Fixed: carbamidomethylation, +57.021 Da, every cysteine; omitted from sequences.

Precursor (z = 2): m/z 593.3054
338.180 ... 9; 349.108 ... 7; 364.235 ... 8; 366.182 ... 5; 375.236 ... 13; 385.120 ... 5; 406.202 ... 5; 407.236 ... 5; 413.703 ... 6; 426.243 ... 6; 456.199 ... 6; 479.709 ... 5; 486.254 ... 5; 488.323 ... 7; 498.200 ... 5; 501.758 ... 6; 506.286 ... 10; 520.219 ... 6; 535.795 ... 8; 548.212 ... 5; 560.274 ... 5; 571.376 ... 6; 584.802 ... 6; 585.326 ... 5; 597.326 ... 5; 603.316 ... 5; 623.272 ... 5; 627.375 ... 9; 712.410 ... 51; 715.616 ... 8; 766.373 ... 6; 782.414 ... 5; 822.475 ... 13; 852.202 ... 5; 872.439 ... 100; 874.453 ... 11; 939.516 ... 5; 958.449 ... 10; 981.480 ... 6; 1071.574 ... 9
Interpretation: DVVCSHLLSR (almost certain, 99%)
Formula: C49H84N16O16S
Order not fixed by the main ion series: S5-H6, L8-R10
Assigned peaks: 375.24 -> y3, 488.32 -> y4, 712.41 -> y6, 872.44 -> y7, 486.25 -> y8^2+, 535.80 -> y9^2+, 456.20 -> b4-18, 584.80 -> parent-17^2+, 338.18 -> SHL internal, 364.24 -> HLL internal

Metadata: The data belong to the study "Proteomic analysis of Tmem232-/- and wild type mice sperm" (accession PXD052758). Source organism: Mus musculus. Recorded for this sample: material: sperm from caudal epididymis; time: 8 weeks old; multiplexed genotypes: Tmem232 knockout and wild type. Protease used: trypsin. Run on timsTOF Pro. Where isotope peaks gave a fragment's charge, it was converted to its singly charged m/z.